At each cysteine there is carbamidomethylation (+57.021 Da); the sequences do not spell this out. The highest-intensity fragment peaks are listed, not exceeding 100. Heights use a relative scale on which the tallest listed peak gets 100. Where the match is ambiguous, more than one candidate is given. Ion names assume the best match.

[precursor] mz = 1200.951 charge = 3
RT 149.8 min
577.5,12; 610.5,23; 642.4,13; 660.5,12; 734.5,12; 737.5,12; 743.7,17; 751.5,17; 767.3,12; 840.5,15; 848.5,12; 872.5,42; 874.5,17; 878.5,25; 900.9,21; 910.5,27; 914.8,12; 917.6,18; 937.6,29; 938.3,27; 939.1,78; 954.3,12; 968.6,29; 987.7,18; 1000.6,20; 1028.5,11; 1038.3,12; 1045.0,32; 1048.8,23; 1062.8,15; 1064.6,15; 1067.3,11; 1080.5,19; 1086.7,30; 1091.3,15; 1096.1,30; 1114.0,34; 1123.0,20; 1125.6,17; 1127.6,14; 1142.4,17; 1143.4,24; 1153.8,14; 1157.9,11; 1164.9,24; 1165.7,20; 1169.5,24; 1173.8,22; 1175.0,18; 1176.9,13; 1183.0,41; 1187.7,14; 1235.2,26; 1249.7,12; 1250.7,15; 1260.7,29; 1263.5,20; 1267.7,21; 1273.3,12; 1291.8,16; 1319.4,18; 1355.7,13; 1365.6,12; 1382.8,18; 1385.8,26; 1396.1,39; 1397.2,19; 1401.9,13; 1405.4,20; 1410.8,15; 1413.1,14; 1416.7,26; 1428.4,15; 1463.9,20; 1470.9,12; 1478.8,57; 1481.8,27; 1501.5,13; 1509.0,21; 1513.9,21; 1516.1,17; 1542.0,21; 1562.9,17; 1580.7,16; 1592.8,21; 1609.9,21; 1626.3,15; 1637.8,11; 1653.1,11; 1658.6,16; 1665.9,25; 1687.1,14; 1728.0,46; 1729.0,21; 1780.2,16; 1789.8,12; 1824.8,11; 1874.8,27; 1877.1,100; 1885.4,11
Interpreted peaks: b17 = 1728.0, b9 or y9 = 872.5, y20²⁺ = 1045.0, y11 = 1086.7, y18²⁺ = 937.6, b14 = 1385.8, b17+i = 1729.0, b30²⁺ = 1542.0, y14 = 1463.9, y10 = 987.7, y15 = 1562.9, b7-H2O = 642.4, b23²⁺ = 1176.9, b28²⁺ = 1470.9, b7 = 660.5, y12 = 1249.7, y26²⁺ or b26²⁺ = 1365.6
Peptide call: SASEVDAIVEEALAQDVPTIVDVYVDPNAAPLPGK(+8.01)
Conf.: very likely
Modified residues: a heavy SILAC label on K35
Cleavages seen: 11 of 34
Source protein: Pyruvate oxidase (poxB, A0A0H3KIX5)
Protein positions: 506-540
Measured neutral mass: 3599.831 Da
Order not shown by the fragments: S1-A7, I8-A14, D16-V17, P18-I20, D22-V23, D26-N28, P31-K35

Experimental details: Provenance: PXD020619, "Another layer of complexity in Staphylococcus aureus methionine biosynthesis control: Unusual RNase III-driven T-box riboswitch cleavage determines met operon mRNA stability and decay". Species: Staphylococcus aureus subsp. aureus str. Newman. Protease: trypsin. How were the ions fragmented? By CID. Fragment masses are of low resolution, good to about 0.5 m/z.